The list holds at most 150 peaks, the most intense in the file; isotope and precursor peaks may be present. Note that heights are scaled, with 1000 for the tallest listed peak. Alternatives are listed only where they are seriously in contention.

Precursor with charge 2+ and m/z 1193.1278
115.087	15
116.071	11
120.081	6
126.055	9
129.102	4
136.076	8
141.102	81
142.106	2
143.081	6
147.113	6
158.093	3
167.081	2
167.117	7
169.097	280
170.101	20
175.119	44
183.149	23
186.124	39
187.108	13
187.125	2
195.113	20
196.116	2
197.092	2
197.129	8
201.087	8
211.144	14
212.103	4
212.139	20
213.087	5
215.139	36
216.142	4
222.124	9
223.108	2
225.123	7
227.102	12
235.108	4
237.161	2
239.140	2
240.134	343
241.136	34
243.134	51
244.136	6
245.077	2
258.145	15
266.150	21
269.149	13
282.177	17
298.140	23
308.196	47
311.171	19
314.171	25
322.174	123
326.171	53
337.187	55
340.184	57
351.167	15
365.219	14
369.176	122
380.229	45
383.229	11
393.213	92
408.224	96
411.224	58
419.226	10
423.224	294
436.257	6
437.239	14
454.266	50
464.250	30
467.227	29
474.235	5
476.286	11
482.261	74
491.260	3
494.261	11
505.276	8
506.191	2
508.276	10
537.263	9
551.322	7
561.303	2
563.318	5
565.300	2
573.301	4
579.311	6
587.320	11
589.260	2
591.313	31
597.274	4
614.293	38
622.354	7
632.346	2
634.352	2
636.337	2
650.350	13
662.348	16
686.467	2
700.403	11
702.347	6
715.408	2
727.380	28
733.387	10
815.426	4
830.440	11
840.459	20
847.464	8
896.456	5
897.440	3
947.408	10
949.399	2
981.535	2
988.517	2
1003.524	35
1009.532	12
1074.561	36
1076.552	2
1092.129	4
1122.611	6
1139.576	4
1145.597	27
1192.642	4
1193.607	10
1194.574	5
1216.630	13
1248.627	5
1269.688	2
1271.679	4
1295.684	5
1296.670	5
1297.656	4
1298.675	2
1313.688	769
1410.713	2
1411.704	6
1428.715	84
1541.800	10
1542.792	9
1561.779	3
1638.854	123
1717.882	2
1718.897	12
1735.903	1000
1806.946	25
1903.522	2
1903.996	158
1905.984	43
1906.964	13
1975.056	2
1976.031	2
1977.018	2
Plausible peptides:
- ELPAAPAPPIDPAAAYLLFYER (99%)
Modified residues: none
Theoretical neutral mass: 2384.2416 Da
Precursor mass error: -0.2 ppm
Share of listed intensity explained: 86%
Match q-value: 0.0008
Residues whose order the peaks leave open: E1-L2, Y20-E21
Ion assignments: 1735.90 y15, 1313.69 y11, 240.13 internal-PAA, 423.22 internal-PPID, 169.10 internal-PA, 1904.00 y17, 322.17 b3-H2O, 1638.85 y14, 408.22 internal-PAAPA, 393.21 b4-H2O, 1428.72 y12, 141.10 internal-PA-CO, 482.26 b5, 411.22 b4, 340.18 b3, 337.19 internal-PAAP, 326.17 internal-PID, 243.13 b2, 454.27 a5, 308.20 internal-PPI, 175.12 y1, 614.29 y4, 215.14 a2, 1074.56 y8, 1003.52 y7, 241.14 internal-PAA+i, 591.31 internal-PAPPID, 464.25 b5-H2O, 467.23 y3, 727.38 y5, 1145.60 y9, 1806.95 y16, 183.15 internal-LP-CO, 266.15 internal-PAP, 840.46 y6, 170.10 internal-PA+i, 195.11 internal-PP, 311.17 internal-AAPA, 115.09 internal-AA-CO, 211.14 internal-LP, 1216.63 y10, 650.35 b7, 476.29 internal-PAPPI, 383.23 a4, 587.32 internal-PAAAYL, 494.26 internal-PIDPA, 419.23 internal-AAYL, 1541.80 y13, 1542.79 y13+i, 136.08 imm. Y, 505.28 internal-PAAPAP, 225.12 b2-H2O, 167.12 internal-PP-CO, 622.35 a7, 551.32 a6, 244.14 b2+i, 143.08 internal-AA, 120.08 imm. F, 579.31 b6, 213.09 internal-DP, 1295.68 y11-H2O, 1296.67 y11-NH3, 474.24 internal-PAAAY, 216.14 a2+i, 235.11 internal-AY, 158.09 y1-NH3, 632.35 b7-H2O, 1410.71 y12-H2O, 142.11 internal-PA-CO+i, 561.30 b6-H2O, 565.30 internal-PIDPAA, 1717.88 y15-H2O, 196.12 internal-PP+i

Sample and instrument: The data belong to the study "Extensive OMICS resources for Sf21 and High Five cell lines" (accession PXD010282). Organisms in this study: Spodoptera frugiperda and Trichoplusia ni. Recorded for this sample: strain: Sf21; material: cells; extract: tryptic peptides, high pH reversed-phase prefractionated; method: MaxQuant Andromeda peak list, HCD FTMS. The digestion used trypsin. Note that fragments of known charge are reported as if singly charged.